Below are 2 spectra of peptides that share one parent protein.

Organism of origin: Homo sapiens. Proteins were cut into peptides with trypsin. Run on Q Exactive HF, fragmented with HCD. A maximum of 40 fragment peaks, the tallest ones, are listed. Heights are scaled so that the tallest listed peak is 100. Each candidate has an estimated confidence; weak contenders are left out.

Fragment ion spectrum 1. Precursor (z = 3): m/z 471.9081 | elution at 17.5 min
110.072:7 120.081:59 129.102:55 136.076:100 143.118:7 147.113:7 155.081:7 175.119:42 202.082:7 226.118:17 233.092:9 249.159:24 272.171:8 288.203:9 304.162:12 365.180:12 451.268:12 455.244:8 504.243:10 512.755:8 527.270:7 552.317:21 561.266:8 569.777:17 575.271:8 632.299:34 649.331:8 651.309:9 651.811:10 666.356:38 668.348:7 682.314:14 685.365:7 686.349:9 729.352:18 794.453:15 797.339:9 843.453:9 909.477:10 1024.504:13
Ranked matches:
1. KQPPSFPGAAEER - 0.99
Identified fragments: 120.081 is b2-H2O(2+) | 175.119 is y1 | 226.118 is PGA internal | 304.162 is y2 | 365.180 is y7(2+) | 451.268 is b4 | 504.243 is y4 | 632.299 is y6 | 685.365 is b6 | 729.352 is y7

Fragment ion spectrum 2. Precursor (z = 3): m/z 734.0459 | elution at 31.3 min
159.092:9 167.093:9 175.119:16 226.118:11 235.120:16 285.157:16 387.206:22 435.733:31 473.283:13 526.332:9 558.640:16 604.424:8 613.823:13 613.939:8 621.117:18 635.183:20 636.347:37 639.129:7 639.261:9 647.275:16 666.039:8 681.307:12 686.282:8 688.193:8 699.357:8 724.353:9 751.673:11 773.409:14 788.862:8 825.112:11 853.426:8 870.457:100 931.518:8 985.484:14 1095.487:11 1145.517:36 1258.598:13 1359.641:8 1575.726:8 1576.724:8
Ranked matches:
1. KNAVIVDTTIC(+57.02)DPHYNLAR - 0.99
Identified fragments: 175.119 is y1 | 226.118 is b2-NH3 | 235.120 is PH internal | 285.157 is NAV internal | 387.206 is y6(2+) | 435.733 is y7(2+) | 473.283 is y4 | 526.332 is b5 | 636.347 is y5 | 773.409 is y6 | 853.426 is y7-NH3 | 870.457 is y7 | 985.484 is y8 | 1145.517 is y9 | 1258.598 is y10 | 1359.641 is y11 | 1575.726 is y13 | 1576.724 is y13 isotope

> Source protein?
General transcription factor 3C polypeptide 1 (GTF3C1, Q12789).